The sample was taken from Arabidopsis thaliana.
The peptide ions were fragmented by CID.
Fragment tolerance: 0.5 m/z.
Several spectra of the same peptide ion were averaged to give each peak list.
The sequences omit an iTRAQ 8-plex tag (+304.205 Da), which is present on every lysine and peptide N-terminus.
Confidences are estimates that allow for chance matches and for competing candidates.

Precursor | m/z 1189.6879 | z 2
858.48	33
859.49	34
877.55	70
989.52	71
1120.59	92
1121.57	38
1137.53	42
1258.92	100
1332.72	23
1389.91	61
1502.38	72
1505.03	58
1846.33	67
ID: NDQVDLMKPGATVILR
Match confidence: 60%
Could also be: none
Marked peaks: 858.48 is b5-H2O | 859.49 is b5-NH3 or y13^2 | 989.52 is b6 | 1120.59 is b7 | 1121.57 is b7 iso1 | 1258.92 is y9 | 1389.91 is y10